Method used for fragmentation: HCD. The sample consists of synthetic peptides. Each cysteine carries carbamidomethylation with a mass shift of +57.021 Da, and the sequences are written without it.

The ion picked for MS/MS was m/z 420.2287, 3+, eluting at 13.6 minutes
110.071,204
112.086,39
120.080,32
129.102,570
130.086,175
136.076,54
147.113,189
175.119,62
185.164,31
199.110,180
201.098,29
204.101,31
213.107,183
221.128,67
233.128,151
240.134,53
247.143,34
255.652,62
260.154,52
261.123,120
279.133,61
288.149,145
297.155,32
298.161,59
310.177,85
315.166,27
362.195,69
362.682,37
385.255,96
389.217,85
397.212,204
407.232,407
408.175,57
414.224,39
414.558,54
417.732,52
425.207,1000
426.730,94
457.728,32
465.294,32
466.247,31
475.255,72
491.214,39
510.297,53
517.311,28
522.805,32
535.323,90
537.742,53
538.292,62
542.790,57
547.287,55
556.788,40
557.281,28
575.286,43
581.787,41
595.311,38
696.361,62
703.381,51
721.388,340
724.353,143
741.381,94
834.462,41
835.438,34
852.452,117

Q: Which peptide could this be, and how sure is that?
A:
1. RMHIGEKPYK: 99%

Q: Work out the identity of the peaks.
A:
b3 425.207
y1-H2O 129.102
y3 407.232
y6 721.388
H immonium 110.071
a3 397.212
y1 147.113
b3++ 213.107
y1-NH3 130.086
int PY-CO 233.128
b2 288.149
b6 724.353
int PY 261.123
b7 852.452
b7++ 426.730
y4 535.323
y2 310.177
y3-H2O 389.217
b8++ 475.255
b4 538.292
a6 696.361
b5++ 298.161
y9-H2O++ 542.790
b3-NH3 408.175
Y immonium 136.076
precursor-NH3+++ 414.558
a4 510.297
a2 260.154
y6-H2O 703.381
y7 834.462
b9++ 556.788
R-NH3 immonium 112.086
precursor-H2O+++ 414.224
b5 595.311
b6++ 362.682
int GEK-H2O 297.155
b8-H2O++ 466.247
b3-H2O++ 204.101
y4-H2O 517.311
int GEK 315.166

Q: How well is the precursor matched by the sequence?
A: The calculated m/z is 420.2290, so the error is -0.7 ppm.